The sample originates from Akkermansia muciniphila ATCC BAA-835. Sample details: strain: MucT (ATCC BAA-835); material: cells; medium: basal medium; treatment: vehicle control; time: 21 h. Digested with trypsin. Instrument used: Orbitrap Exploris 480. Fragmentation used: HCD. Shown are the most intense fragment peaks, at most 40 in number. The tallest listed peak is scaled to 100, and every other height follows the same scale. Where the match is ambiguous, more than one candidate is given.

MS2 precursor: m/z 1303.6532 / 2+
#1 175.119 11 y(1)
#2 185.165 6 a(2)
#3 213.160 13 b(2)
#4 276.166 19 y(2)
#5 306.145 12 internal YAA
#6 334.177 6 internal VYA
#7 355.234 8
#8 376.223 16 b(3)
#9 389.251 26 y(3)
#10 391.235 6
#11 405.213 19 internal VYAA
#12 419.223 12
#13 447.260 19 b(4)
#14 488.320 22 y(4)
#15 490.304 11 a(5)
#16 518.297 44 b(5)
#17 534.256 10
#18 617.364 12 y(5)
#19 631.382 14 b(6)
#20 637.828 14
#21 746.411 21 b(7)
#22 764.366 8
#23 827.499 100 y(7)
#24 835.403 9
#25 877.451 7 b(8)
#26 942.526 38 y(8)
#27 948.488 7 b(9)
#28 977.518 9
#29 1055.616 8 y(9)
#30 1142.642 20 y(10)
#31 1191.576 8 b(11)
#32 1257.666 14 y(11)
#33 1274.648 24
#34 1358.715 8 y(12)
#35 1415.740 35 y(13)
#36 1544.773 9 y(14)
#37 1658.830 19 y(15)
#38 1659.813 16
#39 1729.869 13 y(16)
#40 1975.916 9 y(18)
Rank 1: IVYAAIDMANEGTDSIDPLEVITR, 0.99
Modified residues: none
Elemental formula: C113H184N28O40S
Calculated monoisotopic mass: 2605.2945 Da
Mass error: -1.0 ppm
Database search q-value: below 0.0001
Protein: Small ribosomal subunit protein uS7 (rpsG, B2UMU3)
Residues: 42-65
Order not fixed by the main ion series: I1-V2, P18-L19